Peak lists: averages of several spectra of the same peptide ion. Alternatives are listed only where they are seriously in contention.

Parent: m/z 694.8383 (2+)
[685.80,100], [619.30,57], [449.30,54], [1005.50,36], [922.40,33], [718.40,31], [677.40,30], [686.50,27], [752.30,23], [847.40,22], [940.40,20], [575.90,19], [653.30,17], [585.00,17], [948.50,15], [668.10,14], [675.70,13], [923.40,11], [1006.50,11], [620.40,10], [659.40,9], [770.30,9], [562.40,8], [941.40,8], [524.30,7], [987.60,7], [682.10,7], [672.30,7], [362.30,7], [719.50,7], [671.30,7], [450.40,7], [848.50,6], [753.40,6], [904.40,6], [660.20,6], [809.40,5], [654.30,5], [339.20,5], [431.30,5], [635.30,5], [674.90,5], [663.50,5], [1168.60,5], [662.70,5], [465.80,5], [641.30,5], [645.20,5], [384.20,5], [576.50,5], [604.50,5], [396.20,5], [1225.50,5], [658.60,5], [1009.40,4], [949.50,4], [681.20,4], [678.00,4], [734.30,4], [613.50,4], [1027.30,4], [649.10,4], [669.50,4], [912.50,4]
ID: YGYGTEVGISTNK (confident, 99%)
Modified residues: none | Intensity explained: 73% | Backbone bonds with an ion: 9 of 12 | Species: Schizosaccharomyces pombe
Marked peaks:
685.80	precursor-H2O²⁺
619.30	y6
449.30	y4
1005.50	y10
922.40	b9-H2O
718.40	y7
752.30	b7-H2O
847.40	y8
940.40	b9
575.90	y11-H2O²⁺
653.30	b6-H2O
585.00	y11²⁺
948.50	y9
923.40	b9-H2O iso1
1006.50	y10 iso1
620.40	y6 iso1
770.30	b7
562.40	y5
941.40	b9 iso1
524.30	b5-H2O
362.30	y3
719.50	y7 iso1
671.30	b6
450.40	y4 iso1
848.50	y8 iso1
753.40	b7-H2O iso1
809.40	b8-H2O
654.30	b6-H2O iso1
431.30	y4-H2O
1168.60	y11
384.20	b3
1009.40	b10-H2O
949.50	y9 iso1

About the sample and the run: Material from Schizosaccharomyces pombe was analysed. The data were collected using CID fragmentation. The fragment scans are low resolution (about ±0.5 m/z).